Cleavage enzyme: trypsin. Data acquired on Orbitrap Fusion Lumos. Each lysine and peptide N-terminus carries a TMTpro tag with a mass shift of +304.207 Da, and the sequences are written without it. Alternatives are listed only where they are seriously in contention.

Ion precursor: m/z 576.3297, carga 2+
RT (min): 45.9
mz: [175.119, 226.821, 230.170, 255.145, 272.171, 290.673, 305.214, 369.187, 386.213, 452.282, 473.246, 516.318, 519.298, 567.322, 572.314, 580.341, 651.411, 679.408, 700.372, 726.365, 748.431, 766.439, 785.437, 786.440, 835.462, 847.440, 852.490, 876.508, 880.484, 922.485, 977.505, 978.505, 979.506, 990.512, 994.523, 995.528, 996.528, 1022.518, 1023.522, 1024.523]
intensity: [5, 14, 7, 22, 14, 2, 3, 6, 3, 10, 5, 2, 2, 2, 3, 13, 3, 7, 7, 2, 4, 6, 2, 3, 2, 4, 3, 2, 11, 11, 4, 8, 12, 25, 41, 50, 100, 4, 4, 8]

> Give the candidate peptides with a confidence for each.
FQVSNPR (prob. 0.99)

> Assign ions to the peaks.
  175.12 y1
  272.17 y2
  386.21 y3
  473.25 y4
  572.31 y5
  700.37 y6
  452.28 b1
  580.34 b2
  679.41 b3
  766.44 b4
  880.48 b5
  255.15 y2-NH3
  369.19 y3-NH3
  748.43 b4-H2O
  651.41 a3
  852.49 a5
  567.32 parent-H2O 2+
  305.21 intact tag

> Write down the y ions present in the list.
y1, y2, y3, y4, y5 and y6.